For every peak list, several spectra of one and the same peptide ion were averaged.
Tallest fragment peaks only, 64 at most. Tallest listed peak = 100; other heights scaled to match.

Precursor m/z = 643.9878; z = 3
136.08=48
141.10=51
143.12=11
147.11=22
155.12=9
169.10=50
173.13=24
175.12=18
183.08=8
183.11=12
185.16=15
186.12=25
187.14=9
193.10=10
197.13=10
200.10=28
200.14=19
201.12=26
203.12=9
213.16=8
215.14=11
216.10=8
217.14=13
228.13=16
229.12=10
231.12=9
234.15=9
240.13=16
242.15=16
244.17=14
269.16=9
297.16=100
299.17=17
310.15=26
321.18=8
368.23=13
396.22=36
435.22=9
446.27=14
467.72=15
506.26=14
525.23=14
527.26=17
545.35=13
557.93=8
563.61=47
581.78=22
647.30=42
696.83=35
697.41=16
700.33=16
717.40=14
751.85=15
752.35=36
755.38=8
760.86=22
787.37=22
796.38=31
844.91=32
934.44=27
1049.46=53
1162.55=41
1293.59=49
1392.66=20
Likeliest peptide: AGLPAQVMIDFSH(cam)ANSSK (almost certain)
Formula: C83H132N24O27S
Theoretical neutral mass: 1928.9414 Da
Source protein: Phospho-2-dehydro-3-deoxyheptonate aldolase, Phe-sensitive (aroG, P0AB91)
Location: 256-273
Stretches of unproven order: A1-L3
Assignments: 141.10 int PA-28, 147.11 y1, 169.10 int PA, 200.10 int AQ, 200.14 int QV-28, 201.12 int ID-28, 203.12 int VM-28, 228.13 int QV, 229.12 int ID, 231.12 int VM, 234.15 y2, 242.15 b3, 297.16 int PAQ, 299.17 int AQV, 321.18 y3, 396.22 int PAQV, 435.22 y4, 467.72 y8^2+, 506.26 y5, 527.26 int PAQVM, 563.61 y15^3+, 581.78 y10^2+, 647.30 y11^2+, 696.83 y12^2+, 700.33 y6, 751.85 y13-18^2+, 752.35 y13-17^2+, 760.86 y13^2+, 787.37 y7, 796.38 y14^2+, 844.91 y15^2+, 934.44 y8, 1049.46 y9, 1162.55 y10, 1293.59 y11, 1392.66 y12

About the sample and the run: Organism(s): Escherichia coli. For these spectra the fragmentation method was HCD.